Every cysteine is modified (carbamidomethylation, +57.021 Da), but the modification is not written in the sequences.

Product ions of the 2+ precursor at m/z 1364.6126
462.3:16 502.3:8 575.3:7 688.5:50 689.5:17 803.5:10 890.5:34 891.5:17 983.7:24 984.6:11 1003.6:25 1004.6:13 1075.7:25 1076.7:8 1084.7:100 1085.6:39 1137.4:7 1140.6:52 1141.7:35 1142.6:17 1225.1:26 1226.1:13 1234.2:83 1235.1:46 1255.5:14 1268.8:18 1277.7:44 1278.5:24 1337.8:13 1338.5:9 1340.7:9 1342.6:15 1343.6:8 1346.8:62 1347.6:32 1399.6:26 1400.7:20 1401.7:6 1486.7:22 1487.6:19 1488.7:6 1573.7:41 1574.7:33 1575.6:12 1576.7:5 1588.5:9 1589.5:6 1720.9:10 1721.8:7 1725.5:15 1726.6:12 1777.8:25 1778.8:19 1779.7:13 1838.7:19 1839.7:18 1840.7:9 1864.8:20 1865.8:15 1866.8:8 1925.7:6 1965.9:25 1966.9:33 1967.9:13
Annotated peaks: 462.3 [y4] | 575.3 [y5 +I] | 688.5 [y6 +L] | 803.5 [y7 +D] | 890.5 [y8 +S] | 1003.6 [y9 +L] | 1140.6 [y10 +H] | 1342.6 [y12 +SD] | 1399.6 [y13 +G] | 1486.7 [y14 +S] | 1573.7 [y15 +S] | 1720.9 [y16 +F] | 1777.8 [y17 +G] | 1864.8 [y18 +S] | 1965.9 [y19 +T] | 983.7 [y19²⁺] | 1084.7 [y21²⁺ +SD] | 1234.2 [y24²⁺ +PSD] | 1588.5 [b17] | 1725.5 [b18 +H] | 1838.7 [b19 +L] | 1925.7 [b20 +S] | 1075.7 [y21-H2O²⁺] | 1225.1 [y24-H2O²⁺] | 1137.4 [b12-H2O] | 1268.8 [y25-H2O²⁺ or b26-H2O²⁺] | 1277.7 [y25²⁺ or b26²⁺] | 689.5 [y6 iso1] | 891.5 [y8 iso1] | 1004.6 [y9 iso1] | 1141.7 [y10 iso1] | 1343.6 [y12 iso1] | 1400.7 [y13 iso1] | 1487.6 [y14 iso1] | 1574.7 [y15 iso1] | 1589.5 [b17 iso1] | 1721.8 [y16 iso1] | 1726.6 [b18 iso1] | 1778.8 [y17 iso1] | 1839.7 [b19 iso1] | 1865.8 [y18 iso1] | 1966.9 [y19 iso1]
Top candidate: SSSPSDSDTSGFSSGSDHLSDLISSLR (99%)
Elemental formula: C110H174N32O49; Explained intensity: 73%; Bond coverage: 17 of 26

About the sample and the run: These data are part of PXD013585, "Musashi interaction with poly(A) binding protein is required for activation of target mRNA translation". The biological source of the sample is Xenopus laevis. The sample: material: oocytes; extract: glutathione pull-down, in-gel tryptic digest. Peptides were generated by digestion with trypsin. Acquisition was done on LTQ Orbitrap Velos. Low-resolution MS/MS; allow 0.5 m/z on fragment masses.